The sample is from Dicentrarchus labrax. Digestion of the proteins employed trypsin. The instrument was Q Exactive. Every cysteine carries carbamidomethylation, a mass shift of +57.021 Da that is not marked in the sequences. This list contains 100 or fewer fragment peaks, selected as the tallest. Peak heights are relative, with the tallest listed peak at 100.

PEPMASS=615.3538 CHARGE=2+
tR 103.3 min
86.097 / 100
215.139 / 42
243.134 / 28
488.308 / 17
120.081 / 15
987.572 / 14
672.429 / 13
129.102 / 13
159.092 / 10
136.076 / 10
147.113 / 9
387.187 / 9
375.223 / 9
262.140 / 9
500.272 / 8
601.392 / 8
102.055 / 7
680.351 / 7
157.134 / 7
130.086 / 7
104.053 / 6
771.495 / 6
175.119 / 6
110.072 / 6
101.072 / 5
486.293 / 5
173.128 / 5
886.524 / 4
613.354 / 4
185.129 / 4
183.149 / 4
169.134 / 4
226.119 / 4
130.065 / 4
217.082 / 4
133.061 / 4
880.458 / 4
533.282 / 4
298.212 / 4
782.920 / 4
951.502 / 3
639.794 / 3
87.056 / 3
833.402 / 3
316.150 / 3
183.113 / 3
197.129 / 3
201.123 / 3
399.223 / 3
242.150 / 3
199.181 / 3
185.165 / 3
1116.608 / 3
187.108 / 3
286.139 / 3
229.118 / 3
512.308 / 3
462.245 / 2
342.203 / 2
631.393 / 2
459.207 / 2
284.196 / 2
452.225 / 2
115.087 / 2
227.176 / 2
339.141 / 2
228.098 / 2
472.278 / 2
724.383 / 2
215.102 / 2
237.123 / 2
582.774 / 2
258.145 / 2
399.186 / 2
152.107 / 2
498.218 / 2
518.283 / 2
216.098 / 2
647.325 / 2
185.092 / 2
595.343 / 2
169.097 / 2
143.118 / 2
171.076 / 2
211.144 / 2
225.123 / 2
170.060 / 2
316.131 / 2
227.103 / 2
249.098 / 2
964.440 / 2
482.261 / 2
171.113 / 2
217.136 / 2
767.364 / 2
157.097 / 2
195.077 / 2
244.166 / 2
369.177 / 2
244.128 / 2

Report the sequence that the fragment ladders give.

The precursor has m/z 615.3538 and charge 2+, which gives a neutral mass of 1228.693 Da.

The y ladder begins at 19.018 (water plus a proton) and is read from the C-terminus:
y1 147.113: +128.095 = K
y2 262.140: +115.027 = D
y3 375.223: +113.083 = L/I
y4 488.308: +113.085 = L/I
y5 601.392: +113.084 = L/I
y6 672.429: +71.037 = A
y7 771.495: +99.066 = V
y8 886.524: +115.029 = D
y9 987.572: +101.048 = T
y10 1116.608: +129.036 = E
Going from the last y ion to the whole peptide (MH+): 113.09 = L/I

Take a proton (1.007) as the start and read the b series from the N-terminus:
b2 243.134: +242.127 = a gap that fits E + L/I, or K + N (order open)
b4 459.207: +216.073 = a gap that fits D + T, or E + S (order open)

The matching sequence is LETDVAILLDK, which has a calculated mass of 1228.691 Da. The mass differences alone cannot distinguish L from I.

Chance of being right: 99%
Annotation:
- 86.097: imm L/I
- 215.139: a(2)
- 243.134: b(2)
- 488.308: y(4)
- 987.572: y(9)
- 672.429: y(6)
- 129.102: y(1)-H2O
- 147.113: y(1)
- 387.187: TDVA internal
- 375.223: y(3)
- 262.140: y(2)
- 601.392: y(5)
- 102.055: imm E
- 157.134: AI-CO internal
- 130.086: y(1)-NH3
- 771.495: y(7)
- 886.524: y(8)
- 185.129: AI internal
- 217.082: TD internal
- 298.212: AIL internal
- 316.150: TDV internal
- 201.123: LD-CO internal
- 399.223: DVAI internal
- 199.181: IL-CO internal
- 1116.608: y(10)
- 187.108: DV-CO internal
- 286.139: DVA internal
- 229.118: LD internal
- 342.203: LLD internal
- 459.207: b(4)
- 284.196: VAI internal
- 227.176: IL internal
- 724.383: b(7)-H2O
- 215.102: DV internal
- 143.118: VA-CO internal
- 225.123: b(2)-H2O
- 171.113: VA internal
- 244.128: y(2)-H2O